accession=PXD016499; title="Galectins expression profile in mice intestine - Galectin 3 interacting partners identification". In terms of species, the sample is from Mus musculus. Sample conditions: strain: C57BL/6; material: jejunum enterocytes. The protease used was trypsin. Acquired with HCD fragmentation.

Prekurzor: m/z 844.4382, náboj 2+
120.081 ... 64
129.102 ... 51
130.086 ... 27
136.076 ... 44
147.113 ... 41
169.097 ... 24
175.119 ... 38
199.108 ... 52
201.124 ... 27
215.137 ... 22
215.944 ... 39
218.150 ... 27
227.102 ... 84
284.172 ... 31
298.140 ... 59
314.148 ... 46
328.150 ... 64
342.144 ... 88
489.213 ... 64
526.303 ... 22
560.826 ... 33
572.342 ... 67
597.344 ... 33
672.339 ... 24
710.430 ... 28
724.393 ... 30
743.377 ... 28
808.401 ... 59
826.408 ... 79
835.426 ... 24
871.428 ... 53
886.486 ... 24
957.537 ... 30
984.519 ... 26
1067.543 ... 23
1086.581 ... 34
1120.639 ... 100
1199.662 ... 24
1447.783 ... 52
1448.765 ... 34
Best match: [Delta:H(2)C(2)]-EWFLEAAKDPSAVAK (0.90)
Mods: an acetaldehyde adduct on the N-terminus; Matched intensity: 36%; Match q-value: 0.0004; Measured neutral mass: 1686.862 Da
Annotation: F immonium (120.081); y1-H2O (129.102); y1-NH3 (130.086); y1 (147.113); y2-NH3 (201.124); y2 (218.150); a2 (314.148); b2 (342.144); b3 (489.213); y6 (572.342); p-H2O^2+ (835.426); y10 (957.537); y11 (1086.581); y12 (1199.662)